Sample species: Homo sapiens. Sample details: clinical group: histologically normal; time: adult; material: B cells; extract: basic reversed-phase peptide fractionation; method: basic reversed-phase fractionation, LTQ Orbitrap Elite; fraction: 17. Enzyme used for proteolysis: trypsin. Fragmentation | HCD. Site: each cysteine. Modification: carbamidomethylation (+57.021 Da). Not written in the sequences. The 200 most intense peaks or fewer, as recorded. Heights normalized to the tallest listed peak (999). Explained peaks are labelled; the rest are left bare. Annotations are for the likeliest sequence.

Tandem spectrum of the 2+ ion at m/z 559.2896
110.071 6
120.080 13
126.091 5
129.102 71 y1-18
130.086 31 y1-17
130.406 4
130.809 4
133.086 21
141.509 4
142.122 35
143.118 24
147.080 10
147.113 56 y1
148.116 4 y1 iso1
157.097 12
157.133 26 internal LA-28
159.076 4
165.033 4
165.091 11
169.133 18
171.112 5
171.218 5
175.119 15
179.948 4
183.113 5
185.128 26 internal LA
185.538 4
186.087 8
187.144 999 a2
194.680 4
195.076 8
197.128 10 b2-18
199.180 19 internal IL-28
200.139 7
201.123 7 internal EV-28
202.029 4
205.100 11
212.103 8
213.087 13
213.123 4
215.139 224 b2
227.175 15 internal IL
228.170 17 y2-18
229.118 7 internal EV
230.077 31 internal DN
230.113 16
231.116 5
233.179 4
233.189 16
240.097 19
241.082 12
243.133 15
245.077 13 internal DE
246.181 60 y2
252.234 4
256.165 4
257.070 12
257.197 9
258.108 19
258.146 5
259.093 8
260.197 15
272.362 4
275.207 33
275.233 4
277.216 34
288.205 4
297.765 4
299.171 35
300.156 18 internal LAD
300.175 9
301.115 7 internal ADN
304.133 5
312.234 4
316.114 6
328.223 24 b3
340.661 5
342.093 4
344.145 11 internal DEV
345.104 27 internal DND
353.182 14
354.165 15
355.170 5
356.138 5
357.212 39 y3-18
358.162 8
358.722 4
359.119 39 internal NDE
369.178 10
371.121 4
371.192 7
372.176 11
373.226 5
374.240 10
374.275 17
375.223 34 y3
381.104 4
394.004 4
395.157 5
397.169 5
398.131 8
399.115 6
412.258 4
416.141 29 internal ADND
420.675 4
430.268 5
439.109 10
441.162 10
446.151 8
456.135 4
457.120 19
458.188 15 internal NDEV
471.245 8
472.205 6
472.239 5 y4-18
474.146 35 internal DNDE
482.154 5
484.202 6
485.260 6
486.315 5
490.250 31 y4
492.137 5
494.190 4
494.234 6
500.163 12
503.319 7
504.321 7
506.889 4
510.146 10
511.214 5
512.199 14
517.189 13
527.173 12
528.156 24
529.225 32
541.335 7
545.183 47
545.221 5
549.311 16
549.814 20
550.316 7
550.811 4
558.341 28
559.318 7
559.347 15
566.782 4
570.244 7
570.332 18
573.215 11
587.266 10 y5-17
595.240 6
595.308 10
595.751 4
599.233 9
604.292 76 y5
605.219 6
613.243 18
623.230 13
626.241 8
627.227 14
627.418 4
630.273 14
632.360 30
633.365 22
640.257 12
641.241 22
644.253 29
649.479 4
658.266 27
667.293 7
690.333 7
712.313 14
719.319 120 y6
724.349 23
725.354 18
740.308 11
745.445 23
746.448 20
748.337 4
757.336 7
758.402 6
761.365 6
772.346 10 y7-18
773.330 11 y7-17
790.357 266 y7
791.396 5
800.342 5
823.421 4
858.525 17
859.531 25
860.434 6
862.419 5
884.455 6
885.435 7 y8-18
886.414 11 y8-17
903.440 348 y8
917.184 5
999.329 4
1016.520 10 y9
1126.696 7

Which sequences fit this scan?
1. TILADNDEVK: confident

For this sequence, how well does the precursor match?
The error is -1.4 ppm, given a calculated m/z of 559.2904.

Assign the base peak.
The annotation at m/z 187.144 is a2, which stands for the first 2 residues (TI), charge 1+, minus CO.

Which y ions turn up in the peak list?
y1, y2, y3, y4, y5, y6, y7, y8 and y9.